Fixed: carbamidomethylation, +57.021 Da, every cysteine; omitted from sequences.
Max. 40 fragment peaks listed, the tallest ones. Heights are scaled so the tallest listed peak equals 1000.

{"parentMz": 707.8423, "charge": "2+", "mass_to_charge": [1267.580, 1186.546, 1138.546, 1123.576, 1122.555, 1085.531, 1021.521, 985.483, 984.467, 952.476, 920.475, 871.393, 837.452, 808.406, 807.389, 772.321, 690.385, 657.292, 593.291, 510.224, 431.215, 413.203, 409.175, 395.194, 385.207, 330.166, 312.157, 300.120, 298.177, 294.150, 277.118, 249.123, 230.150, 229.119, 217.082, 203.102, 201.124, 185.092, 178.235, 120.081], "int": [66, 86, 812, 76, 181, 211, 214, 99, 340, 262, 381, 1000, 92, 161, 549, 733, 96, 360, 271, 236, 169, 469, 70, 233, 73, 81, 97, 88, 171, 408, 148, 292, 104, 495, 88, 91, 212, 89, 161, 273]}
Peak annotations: 871.393: y7 | 772.321: y6 | 807.389: y7-CH4SO | 229.119: b2 | 413.203: b4-H2O | 294.150: y2 | 920.475: y8-CH4SO | 657.292: y5 | 984.467: y8 | 249.123: int. FT | 120.081: immonium F | 593.291: y5-CH4SO | 510.224: y4 | 1021.521: y9-CH4SO | 201.124: a2 | 1085.531: y9 | 431.215: b4 | 277.118: y2-NH3 | 230.150: y2-CH4SO | 312.157: b3-H2O | 203.102: int. TT | 185.092: int. TT-H2O | 217.082: int. DT | 330.166: b3 | 409.175: y3
Peptide: LDTTLVDFTDM(ox)K
ID confidence: 99%
Modified residues: oxidation on M11; Theoretical neutral mass: 1413.6697 Da; Matched intensity: 74%; Backbone bonds with an ion: 9 of 11; Precursor neutral mass: 1413.670 Da; Order not fixed by the main ion series: L1-D2, M11-K12

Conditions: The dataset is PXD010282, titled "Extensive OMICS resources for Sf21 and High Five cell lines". The study's record names Spodoptera frugiperda and Trichoplusia ni. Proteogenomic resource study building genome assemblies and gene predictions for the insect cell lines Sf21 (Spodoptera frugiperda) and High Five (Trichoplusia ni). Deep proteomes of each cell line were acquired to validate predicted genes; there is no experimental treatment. Experimental condition: strain: High Five; material: cells; extract: tryptic peptides, high pH reversed-phase prefractionated; method: MaxQuant Andromeda peak list, HCD FTMS. Protease used: trypsin. Note that fragments of known charge are reported as if singly charged.